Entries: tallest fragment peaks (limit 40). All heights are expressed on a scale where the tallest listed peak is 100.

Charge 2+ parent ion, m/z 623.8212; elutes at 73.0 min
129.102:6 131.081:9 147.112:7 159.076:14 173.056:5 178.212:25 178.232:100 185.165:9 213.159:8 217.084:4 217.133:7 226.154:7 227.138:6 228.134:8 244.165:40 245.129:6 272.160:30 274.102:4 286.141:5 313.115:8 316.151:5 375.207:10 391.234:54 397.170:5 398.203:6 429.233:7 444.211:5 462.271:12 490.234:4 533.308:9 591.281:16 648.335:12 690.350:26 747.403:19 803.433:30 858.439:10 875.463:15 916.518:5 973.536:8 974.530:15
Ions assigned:
y1 147.11
y2 244.17
y3 375.21
y4 490.23
y5 591.28
y6 690.35
y7 803.43
y8 916.52
y9 973.54
b2 173.06
b3 274.10
b5 444.21
y1-H2O 129.10
y2-H2O 226.15
y2-NH3 227.14
b4-H2O 313.12
int(VTD) 316.15
int(LVTD) 429.23
Peptide matches:
1. GDTGLLVTDMPK - 99%
PTMs: none
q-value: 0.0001
Order not fixed by the main ion series: G1-D2
Another precursor seems to contribute: SAIVQVDAAPFK [z=2] - b2 159.08, b3 272.16, y3 391.23, y4 462.27, y5 533.31, y6 648.34, y7 747.40, y8 875.46, y9 974.53

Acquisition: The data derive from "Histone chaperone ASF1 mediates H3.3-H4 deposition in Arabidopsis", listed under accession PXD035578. Organism of origin: Arabidopsis thaliana. Sample conditions: strain: Col-0; method: IP-MS, 140 min gradient, Orbitrap. Proteins were subjected to digestion with trypsin. The experiment used HCD for fragmentation.